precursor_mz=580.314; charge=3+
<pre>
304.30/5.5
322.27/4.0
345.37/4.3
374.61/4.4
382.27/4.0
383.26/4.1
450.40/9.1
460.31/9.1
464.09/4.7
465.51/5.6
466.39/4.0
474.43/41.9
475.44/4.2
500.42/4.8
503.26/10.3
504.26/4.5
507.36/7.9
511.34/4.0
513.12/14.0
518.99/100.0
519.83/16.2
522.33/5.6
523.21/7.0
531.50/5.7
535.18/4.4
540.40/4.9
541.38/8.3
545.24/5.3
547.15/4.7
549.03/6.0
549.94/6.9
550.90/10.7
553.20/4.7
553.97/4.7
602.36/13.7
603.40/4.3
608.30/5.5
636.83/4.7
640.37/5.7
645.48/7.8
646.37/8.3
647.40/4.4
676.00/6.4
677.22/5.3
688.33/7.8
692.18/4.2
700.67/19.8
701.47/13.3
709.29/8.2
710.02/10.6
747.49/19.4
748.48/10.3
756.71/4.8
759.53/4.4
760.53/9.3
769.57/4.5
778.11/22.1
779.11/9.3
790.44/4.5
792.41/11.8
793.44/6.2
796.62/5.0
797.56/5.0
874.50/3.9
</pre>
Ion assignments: y5 646.37, y6 747.49, y8 2+ 474.43, y12 2+ 709.29, y13 2+ 778.11, y13 3+ 518.99, b3 322.27, b4 450.40, b7 792.41, b11-H2O 2+ 602.36, y5 13C 647.40, y6 13C 748.48, b7 13C 793.44
Potential peptides:
1. ALHQQVDSLTKQ(deam)IEK (fairly high, 95%)
Modified residues: deamidation on Q12
Monoisotopic mass: 1737.9261 Da
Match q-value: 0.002
Protein match: Polyhydroxyalkanoate granule-associated protein GA2 (PP_5007, Q88D21)
Residues: 116-130
Precursor neutral mass: 1737.920 Da
Order not fixed by the main ion series: A1-L2, Q5-D7, S8-L9, K11-K15

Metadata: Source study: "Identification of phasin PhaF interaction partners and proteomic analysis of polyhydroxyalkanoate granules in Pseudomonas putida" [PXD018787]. Species of origin: Pseudomonas putida KT2440. Experimental condition: strain: KT2440; material: soluble cell lysate, Ni-Sepharose eluate; treatment: His6-PhaF bait pull-down; medium: M63 nitrogen-limited minimal medium with 15 mM sodium octanoate; time: 24 hours; extract: Ni-Sepharose affinity elution. Proteins were subjected to digestion with trypsin. Precursors were fragmented using CID; instrument: LTQ Orbitrap Velos. The fragment scans are low resolution (about ±0.5 m/z).